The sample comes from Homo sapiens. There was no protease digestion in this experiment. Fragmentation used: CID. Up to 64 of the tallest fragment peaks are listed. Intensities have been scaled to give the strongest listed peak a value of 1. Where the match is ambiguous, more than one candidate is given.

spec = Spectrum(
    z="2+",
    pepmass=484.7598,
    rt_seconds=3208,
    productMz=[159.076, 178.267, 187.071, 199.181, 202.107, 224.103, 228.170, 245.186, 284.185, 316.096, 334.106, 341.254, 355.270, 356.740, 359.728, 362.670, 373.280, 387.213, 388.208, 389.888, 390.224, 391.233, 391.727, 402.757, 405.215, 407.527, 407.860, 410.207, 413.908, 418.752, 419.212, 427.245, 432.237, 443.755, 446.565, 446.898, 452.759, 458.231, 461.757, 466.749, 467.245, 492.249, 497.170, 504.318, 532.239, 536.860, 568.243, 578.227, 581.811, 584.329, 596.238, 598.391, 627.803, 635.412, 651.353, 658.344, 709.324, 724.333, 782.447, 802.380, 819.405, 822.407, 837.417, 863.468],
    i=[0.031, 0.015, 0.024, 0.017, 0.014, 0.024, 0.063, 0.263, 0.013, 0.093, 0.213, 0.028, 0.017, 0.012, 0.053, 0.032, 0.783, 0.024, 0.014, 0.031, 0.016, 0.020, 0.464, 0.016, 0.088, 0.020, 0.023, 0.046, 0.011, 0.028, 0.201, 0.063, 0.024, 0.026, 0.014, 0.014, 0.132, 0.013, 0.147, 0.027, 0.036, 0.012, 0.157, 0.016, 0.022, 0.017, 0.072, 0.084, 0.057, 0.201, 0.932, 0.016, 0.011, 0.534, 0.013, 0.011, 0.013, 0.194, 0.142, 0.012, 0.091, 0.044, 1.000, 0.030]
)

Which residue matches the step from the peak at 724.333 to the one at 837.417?
That is a gap of 113.084, so it matches leucine or isoleucine (L/I) (residue mass 113.084).

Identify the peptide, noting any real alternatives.
DAM(ox)YVKLI
ID confidence: 99%
Lower-ranked matches: none

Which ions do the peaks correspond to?
b7+ = 837.417, b5+ = 596.238, y3+ = 373.280, y5+ = 635.412, y6++ = 391.727, y2+ = 245.186, b3+ = 334.106, b7++ = 419.212, b6+ = 724.333, b4+ = 497.170, y6+ = 782.447, p-CH4SO++ = 452.759, b3-H2O+ = 316.096, b7-H2O+ = 819.405, b5-H2O+ = 578.227, a5+ = 568.243, internal VK = 228.170, y7++ = 427.245, y6-CH4SO++ = 359.728, b7-H2O++ = 410.207, b6++ = 362.670, a2+ = 159.076, internal VKL = 341.254, b2+ = 187.071, b5-CH4SO+ = 532.239, internal YVK = 391.233, y3-H2O+ = 355.270, internal YVKL = 504.318

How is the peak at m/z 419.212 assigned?
The peak at m/z 419.212 is assigned to b7++, which represents the first 7 residues (DAMYVKL), charge 2+.

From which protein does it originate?
Elongin-C (ELOC, Q15369), residues 15 to 22.